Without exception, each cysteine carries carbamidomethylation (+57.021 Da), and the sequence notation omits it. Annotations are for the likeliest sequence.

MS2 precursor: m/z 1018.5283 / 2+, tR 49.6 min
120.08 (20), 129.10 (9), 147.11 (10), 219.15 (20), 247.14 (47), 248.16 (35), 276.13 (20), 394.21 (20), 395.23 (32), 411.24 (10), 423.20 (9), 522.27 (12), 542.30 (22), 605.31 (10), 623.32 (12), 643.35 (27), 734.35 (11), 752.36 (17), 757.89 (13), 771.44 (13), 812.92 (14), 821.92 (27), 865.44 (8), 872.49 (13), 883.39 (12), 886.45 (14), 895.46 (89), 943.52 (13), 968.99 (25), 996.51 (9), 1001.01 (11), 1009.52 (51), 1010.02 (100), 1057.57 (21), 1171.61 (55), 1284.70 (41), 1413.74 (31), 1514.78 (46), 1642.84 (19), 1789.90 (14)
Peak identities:
ion	m/z
p-NH3++	1010.02
y15++	895.46
y10+	1171.61
p-H2O++	1009.52
b2+	247.14
y13+	1514.78
y11+	1284.70
y2+	248.16
y3+	395.23
y12+	1413.74
y5+	643.35
y14++	821.92
y16++	968.99
y4+	542.30
y9+	1057.57
internal FQ	276.13
a2+	219.15
Imm-F	120.08
b3+	394.21
y14+	1642.84
b6+	752.36
y15+	1789.90
y8+	943.52
y7+	872.49
y6+	771.44
y13++	757.89
b5+	623.32
b4+	522.27
b6-H2O+	734.35
y1+	147.11
b5-H2O+	605.31
y1-H2O+	129.10
internal FFQ	423.20
b7+	865.44
Rank 1: VFFQTELNNATKTFFTK
ID confidence: 0.99
Mods: none
Mass error: +0.3 ppm
Cleavages seen: 16 of 16
Neutral mass: 2035.042 Da
Order taken from the database: none

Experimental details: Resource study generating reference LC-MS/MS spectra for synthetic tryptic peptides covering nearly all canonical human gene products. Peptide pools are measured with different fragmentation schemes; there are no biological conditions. Conditions of this sample: run type: standard. Note that fragmentation was by HCD. The sample consists of synthetic peptides.